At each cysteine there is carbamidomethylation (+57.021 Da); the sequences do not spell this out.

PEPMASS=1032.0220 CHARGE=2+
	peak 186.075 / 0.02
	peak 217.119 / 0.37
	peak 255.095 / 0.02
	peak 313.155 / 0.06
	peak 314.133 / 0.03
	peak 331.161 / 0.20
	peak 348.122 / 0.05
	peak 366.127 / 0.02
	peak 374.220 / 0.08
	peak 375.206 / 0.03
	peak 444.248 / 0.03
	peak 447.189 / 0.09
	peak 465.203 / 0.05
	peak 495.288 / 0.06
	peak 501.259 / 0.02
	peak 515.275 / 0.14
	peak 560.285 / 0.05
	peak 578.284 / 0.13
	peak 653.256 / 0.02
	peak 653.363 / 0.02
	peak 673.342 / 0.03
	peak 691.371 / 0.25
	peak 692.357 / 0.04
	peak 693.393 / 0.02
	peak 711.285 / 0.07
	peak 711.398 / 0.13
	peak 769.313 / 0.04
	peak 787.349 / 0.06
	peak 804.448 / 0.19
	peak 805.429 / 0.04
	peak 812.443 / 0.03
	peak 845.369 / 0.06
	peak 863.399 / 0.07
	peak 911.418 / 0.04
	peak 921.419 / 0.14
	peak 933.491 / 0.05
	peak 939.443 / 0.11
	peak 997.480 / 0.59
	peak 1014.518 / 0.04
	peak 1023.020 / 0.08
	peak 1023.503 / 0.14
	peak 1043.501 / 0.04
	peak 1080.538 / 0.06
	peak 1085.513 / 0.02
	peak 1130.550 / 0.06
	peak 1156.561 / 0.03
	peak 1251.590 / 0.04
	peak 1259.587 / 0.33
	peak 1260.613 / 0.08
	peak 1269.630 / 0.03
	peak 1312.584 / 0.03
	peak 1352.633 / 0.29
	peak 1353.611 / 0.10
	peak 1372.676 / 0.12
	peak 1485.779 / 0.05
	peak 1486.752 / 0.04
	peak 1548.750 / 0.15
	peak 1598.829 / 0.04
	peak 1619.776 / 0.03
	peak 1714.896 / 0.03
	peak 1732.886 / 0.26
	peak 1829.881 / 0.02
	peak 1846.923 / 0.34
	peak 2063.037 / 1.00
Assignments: 217.119 (y2), 331.161 (y3), 444.248 (y4), 515.275 (y5), 711.398 (y7), 812.443 (y8), 1130.550 (y11), 1259.587 (y12), 1372.676 (y13), 1485.779 (y14), 1598.829 (y15), 366.127 (b3), 465.203 (b4), 578.284 (b5), 691.371 (b6), 804.448 (b7), 933.491 (b8), 1080.538 (b9), 1251.590 (b11), 1352.633 (b12), 1548.750 (b14), 1619.776 (b15), 1732.886 (b16), 1846.923 (b17), 313.155 (y3-H2O), 314.133 (y3-NH3), 693.393 (y7-H2O), 348.122 (b3-H2O), 447.189 (b4-H2O), 1714.896 (b16-H2O), 1829.881 (b17-NH3), 1023.020 (parent-H2O 2+), 1023.503 (parent-NH3 2+), 2063.037 (parent), 495.288 (PVALN internal)
Candidates, best first: {"DYSVILIEM(+15.99)GNTPVALNPT": "99%"}
Modifications: oxidation on M9
Elemental formula: C91H147N21O31S
Mass error: +0.1 ppm
Bond coverage: 13 of 18
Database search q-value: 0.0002
Observed mass: 2062.029 Da
Peptide ends: one end was not made by the enzyme
Order not fixed by the main ion series: D1-S3, G10-N11, P13-V14, P18-T19

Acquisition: The study looks for phosphoproteins that act downstream of SnRK2 protein kinases in abscisic acid (ABA) signalling in the moss Physcomitrella patens. Phosphoproteomes of a SnRK2 quadruple knockout mutant were measured by label-free LC-MS/MS, presumably alongside wild type. Experimental condition: organism: Physcomitrella patens. Proteolytic enzyme: trypsin. Acquisition was done on TripleTOF 5600.